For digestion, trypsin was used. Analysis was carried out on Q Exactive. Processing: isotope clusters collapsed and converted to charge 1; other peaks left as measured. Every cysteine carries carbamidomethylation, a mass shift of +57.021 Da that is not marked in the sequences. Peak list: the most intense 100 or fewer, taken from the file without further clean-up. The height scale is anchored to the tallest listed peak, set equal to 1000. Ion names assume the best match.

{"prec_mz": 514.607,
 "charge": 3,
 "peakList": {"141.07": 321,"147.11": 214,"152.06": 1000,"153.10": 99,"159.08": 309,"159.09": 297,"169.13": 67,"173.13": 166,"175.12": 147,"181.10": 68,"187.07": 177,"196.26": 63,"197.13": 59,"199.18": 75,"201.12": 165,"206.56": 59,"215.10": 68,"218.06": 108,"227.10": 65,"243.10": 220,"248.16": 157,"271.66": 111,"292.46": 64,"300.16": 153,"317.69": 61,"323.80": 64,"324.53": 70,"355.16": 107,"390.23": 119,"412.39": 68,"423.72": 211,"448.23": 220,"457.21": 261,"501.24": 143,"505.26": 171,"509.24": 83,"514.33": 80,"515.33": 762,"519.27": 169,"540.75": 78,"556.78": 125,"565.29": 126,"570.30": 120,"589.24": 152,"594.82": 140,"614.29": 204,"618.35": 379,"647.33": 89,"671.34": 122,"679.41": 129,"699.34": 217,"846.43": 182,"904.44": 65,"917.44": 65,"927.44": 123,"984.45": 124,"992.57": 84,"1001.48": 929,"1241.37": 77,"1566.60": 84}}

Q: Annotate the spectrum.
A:
- 175.12: y1 +R
- 448.23: y3 +SW
- 519.27: y4 +A
- 647.33: y5 +Q
- 904.44: y7 +EQ
- 1001.48: y8 +P
- 501.24: y8++
- 565.29: y9++ +K
- 187.07: b2 +AD
- 300.16: b3 +L
- 984.45: y8-NH3
- 556.78: y9-NH3++
- 159.08: a2
- 355.16: int(PEQ)
- 159.09: imm. W

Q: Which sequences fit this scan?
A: ADLLKPEQQASWR, probability 0.99

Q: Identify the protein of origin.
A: Large subunit GTPase 1 homolog (C53H9.2, O01826), residues 221 to 233.

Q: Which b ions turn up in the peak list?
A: b2 and b3.

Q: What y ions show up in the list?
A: y1, y3, y4, y5, y7, y8 and y9.

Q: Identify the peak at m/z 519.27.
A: Peak m/z 519.27 -> y4: the last 4 residues (ASWR), charge 1+.